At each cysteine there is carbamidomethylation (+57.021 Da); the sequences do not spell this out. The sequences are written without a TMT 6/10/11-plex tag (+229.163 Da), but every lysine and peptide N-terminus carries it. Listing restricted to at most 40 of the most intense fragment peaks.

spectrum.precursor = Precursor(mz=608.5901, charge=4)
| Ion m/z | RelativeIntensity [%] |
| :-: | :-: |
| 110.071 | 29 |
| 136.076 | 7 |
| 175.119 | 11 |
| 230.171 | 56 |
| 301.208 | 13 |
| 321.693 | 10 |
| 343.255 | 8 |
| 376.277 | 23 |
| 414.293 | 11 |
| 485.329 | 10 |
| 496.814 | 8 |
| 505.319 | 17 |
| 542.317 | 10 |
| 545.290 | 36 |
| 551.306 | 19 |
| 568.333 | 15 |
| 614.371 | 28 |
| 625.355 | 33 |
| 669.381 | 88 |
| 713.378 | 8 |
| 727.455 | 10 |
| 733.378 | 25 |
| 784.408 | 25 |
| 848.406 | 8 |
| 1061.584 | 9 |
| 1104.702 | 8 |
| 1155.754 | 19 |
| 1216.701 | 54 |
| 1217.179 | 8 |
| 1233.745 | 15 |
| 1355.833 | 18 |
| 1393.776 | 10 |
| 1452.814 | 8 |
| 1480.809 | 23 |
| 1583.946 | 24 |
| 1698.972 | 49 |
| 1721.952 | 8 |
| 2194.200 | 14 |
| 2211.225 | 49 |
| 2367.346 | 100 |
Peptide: ALAEIAKAELDDTPM[Oxidation]RGR 0.99
Mods: oxidation on M15
Chemical formula: C98[13C]8H181N27[15N]2O33S
Calculated mass: 2430.3306 Da
Mass error: +0.3 ppm
Backbone bonds with an ion: 11 of 17
Stretches of unproven order: A8-E9, L10-D11, T13-G17
Peak identities: y1 175.12; cleaved tag 230.17; b1 301.21; b2 414.29; b3 485.33; y12^3 545.29; y5-CH4SO 568.33; b4 614.37; y6-CH4SO 669.38; b5 727.46; y6 733.38; y7-CH4SO 784.41; y7 848.41; b7 1155.75; b9 1355.83; b11 1583.95; b12 1698.97

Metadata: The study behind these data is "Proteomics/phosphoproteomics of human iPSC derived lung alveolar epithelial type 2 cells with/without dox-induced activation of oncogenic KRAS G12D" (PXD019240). The sample was sourced from Homo sapiens. Experimental condition: strain: iPSC line with NKX2-1 GFP and SFTPC tdTomato reporters; material: iPSC-derived alveolar epithelial type 2 cells; genotype: doxycycline-inducible KRAS G12D in AAVS1; extract: whole proteome; tmt mix: doxycycline vs vehicle. Protein digestion was performed with trypsin. Data were collected on Q Exactive HF-X. Where isotope peaks gave a fragment's charge, it was converted to its singly charged m/z.